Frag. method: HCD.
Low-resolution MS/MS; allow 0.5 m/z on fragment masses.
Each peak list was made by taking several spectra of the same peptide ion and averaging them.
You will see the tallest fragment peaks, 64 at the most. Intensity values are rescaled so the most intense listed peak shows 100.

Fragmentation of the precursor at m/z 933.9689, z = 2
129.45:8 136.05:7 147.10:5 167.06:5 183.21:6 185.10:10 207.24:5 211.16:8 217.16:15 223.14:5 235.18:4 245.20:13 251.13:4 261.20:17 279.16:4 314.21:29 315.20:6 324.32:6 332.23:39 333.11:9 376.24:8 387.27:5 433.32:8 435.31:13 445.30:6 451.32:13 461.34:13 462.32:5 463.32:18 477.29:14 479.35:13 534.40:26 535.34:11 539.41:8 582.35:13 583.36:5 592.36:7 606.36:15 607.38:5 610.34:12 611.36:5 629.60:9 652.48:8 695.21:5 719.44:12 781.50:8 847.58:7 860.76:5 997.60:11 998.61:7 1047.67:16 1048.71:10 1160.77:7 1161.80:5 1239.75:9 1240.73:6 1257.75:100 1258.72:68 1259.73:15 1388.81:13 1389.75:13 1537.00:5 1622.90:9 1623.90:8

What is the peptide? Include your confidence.
FPSFMPLLSQIETDGGK
Estimated confidence: secure

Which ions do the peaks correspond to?
| m/z | ion |
|---|---|
| 147.10 | y1 |
| 217.16 | a2 |
| 245.20 | b2 |
| 261.20 | y3 |
| 314.21 | b3-H2O |
| 332.23 | b3 |
| 376.24 | y4 |
| 451.32 | a4 |
| 461.34 | b4-H2O |
| 477.29 | y5 |
| 479.35 | b4 |
| 582.35 | a5 |
| 592.36 | b5-H2O |
| 606.36 | y6 |
| 607.38 | y6 isotope |
| 610.34 | b5 |
| 611.36 | b5 isotope |
| 629.60 | y12++ |
| 695.21 | y13++ |
| 719.44 | y7 |
| 847.58 | y8 |
| 860.76 | y16++ |
| 1047.67 | y10 |
| 1048.71 | y10 isotope |
| 1160.77 | y11 |
| 1161.80 | y11 isotope |
| 1239.75 | y12-H2O |
| 1257.75 | y12 |
| 1258.72 | y12 isotope |
| 1388.81 | y13 |
| 1389.75 | y13 isotope |
| 1622.90 | y15 |
| 1623.90 | y15 isotope |

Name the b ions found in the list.
b2, b3, b4 and b5.

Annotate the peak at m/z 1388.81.
The peak at m/z 1388.81 is y13: the last 13 residues (MPLLSQIETDGGK), charge 1+.

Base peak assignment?
Identity of m/z 1257.75: y12 - the last 12 residues (PLLSQIETDGGK), charge 1+.